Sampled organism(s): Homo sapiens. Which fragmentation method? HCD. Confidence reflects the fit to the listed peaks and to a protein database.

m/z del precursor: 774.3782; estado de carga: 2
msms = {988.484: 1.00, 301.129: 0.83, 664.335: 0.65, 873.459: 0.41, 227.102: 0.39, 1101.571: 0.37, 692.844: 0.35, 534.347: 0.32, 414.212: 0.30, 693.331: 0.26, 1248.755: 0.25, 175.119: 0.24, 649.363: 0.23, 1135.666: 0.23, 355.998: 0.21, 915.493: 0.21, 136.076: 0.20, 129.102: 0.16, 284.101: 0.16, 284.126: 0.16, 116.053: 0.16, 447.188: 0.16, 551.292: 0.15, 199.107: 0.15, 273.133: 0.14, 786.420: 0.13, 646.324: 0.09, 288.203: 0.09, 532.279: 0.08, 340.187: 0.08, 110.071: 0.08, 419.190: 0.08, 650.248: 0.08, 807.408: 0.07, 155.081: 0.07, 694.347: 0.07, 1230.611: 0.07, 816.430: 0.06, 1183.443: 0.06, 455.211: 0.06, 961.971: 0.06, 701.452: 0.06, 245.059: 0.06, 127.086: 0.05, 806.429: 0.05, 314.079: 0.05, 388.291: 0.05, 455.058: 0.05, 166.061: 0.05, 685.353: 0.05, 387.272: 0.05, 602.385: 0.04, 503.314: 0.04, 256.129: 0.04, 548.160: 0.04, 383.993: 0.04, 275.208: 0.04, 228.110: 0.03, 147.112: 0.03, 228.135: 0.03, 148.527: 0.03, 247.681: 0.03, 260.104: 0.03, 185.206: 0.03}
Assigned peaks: 175.12 y1, 288.20 y2, 387.27 y3, 649.36 y5, 786.42 y6, 873.46 y7, 988.48 y8, 1101.57 y9, 551.29 y9^2, 1230.61 y10, 664.34 y11^2, 692.84 y12^2, 447.19 b4, 419.19 a4, 127.09 GP-28 internal, 155.08 GP internal, 199.11 PE-28 internal, 227.10 PE internal, 284.13 GPE internal, 340.19 PEI internal, 455.21 PEID internal, 110.07 immonium H, 136.08 immonium Y
Best match: YGPEIDSHDFVLR (near certain, 99%)
Modified residues: none
Monoisotopic mass: 1546.7416 Da
Bonds covered: 11 of 12
From protein: CMP-N-acetylneuraminate-beta-galactosamide-alpha-2,3-sialyltransferase 1 (ST3GAL1, Q11201)
Position in protein: 156-168
Species: Homo sapiens